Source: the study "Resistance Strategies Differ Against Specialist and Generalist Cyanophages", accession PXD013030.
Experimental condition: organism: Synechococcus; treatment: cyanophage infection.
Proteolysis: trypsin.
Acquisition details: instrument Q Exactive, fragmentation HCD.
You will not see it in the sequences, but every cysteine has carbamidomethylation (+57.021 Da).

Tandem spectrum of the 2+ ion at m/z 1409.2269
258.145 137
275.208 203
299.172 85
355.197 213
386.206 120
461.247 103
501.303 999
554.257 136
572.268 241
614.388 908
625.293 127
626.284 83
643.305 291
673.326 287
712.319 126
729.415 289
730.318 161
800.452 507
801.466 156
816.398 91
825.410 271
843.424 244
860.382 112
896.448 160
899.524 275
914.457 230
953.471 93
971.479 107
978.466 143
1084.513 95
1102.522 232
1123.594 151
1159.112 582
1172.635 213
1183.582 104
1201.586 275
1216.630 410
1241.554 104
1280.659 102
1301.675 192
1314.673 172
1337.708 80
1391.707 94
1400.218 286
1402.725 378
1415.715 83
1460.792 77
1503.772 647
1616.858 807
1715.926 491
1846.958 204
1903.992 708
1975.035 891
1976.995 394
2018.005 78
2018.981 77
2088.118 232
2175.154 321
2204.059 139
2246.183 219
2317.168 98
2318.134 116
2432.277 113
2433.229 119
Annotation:
275.208,y2
501.303,y4
614.388,y5
729.415,y6
800.452,y7
899.524,y8
1172.635,y10
1301.675,y11
1402.725,y12
1503.772,y13
1616.858,y14
1715.926,y15
1846.958,y16
1903.992,y17
1975.035,y18
2088.118,y19
2175.154,y20
2246.183,y21
1123.594,y21++
1159.112,y22++
1216.630,y23++
1280.659,y24++
258.145,b3
386.206,b4
572.268,b6
643.305,b7
843.424,b9
914.457,b10
971.479,b11
1102.522,b12
1201.586,b13
1314.673,b14
1415.715,b15
2018.005,b20
2204.059,b22
554.257,b6-H2O
625.293,b7-H2O
626.284,b7-NH3
825.410,b9-H2O
896.448,b10-H2O
953.471,b11-H2O
1084.513,b12-H2O
1183.582,b13-H2O
1400.218,precursor-H2O++
299.172,internal GLQ
355.197,internal PEK
Candidate: SGLQN[+0.9840]AASIAGMVLTTECIVADLPEKK
P(correct): 99%
Modified residues: deamidation on N5 | Elemental formula: C120H205N31O42S2 | Intensity explained: 85%